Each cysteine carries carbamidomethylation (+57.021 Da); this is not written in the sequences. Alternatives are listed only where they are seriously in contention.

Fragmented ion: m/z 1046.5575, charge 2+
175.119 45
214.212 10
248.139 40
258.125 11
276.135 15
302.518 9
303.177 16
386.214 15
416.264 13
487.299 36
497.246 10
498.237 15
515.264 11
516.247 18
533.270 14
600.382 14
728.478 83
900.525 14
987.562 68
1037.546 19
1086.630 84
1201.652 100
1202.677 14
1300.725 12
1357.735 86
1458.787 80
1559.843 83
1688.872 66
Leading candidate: QFKETTGVDVSGDKIALQR
Estimated confidence: firm, 99%
Modified residues: none
Observed mass: 2091.100 Da
Order not fixed by the main ion series: Q1-F2, G12-D13
Marked peaks:
175.119 45 y1
214.212 10 n/a
248.139 40 a2
258.125 11 b2-H2O
276.135 15 b2
302.518 9 n/a
303.177 16 y2
386.214 15 b3-H2O
416.264 13 y3
487.299 36 y4
497.246 10 n/a
498.237 15 n/a
515.264 11 b4-H2O
516.247 18 b4-NH3
533.270 14 b4
600.382 14 y5
728.478 83 y6
900.525 14 y8
987.562 68 y9
1037.546 19 precursor-H2O 2+
1086.630 84 y10
1201.652 100 y11
1202.677 14 n/a
1300.725 12 y12
1357.735 86 y13
1458.787 80 y14
1559.843 83 y15
1688.872 66 y16

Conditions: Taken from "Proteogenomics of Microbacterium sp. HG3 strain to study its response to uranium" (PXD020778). Sample organism: Microbacterium sp. Recorded for this sample: strain: HG3. The protease used was trypsin. Data were collected on Q Exactive HF.